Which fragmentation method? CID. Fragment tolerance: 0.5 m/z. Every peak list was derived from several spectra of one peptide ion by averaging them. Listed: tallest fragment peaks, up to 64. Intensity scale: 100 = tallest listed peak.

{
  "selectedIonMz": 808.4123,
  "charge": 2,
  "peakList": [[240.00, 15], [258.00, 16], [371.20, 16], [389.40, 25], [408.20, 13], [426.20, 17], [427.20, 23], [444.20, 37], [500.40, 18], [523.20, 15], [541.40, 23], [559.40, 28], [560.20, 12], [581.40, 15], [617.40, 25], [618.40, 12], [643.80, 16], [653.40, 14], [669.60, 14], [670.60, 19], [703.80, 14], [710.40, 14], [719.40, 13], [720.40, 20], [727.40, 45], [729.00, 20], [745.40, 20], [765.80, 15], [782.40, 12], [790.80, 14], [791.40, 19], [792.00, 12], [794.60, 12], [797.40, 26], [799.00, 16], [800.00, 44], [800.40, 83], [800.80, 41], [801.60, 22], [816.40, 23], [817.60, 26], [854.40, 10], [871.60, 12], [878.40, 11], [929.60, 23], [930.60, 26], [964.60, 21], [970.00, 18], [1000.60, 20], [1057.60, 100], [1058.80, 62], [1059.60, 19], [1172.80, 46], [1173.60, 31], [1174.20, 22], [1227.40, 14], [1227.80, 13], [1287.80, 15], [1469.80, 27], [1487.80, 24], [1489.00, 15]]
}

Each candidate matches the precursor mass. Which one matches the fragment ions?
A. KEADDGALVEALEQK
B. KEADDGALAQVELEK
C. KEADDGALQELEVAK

(B)
Count of matched b and y ions: 13 for A, 19 for B and 13 for C.

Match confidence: 99%
Fragment annotation:
ion	m/z
y(10)	1057.60
b(8)	800.40
y(11)	1172.80
y(6)-H2O	727.40
b(4)	444.20
b(5)	559.40
b(14)	1469.80
y(3)	389.40
y(5)	617.40
y(14)	1487.80
b(5)-H2O	541.40
y(8)	929.60
y(7)	816.40
b(4)-NH3	427.20
y(9)	1000.60
y(6)	745.40
y(4)-H2O or b(10)(2+)	500.40
b(4)-H2O	426.20
y(3)-H2O	371.20
y(14)+i	1489.00
y(12)	1287.80
b(12)	1227.80
b(9)	871.60
b(8)-H2O	782.40
y(5)+i	618.40
b(9)-NH3	854.40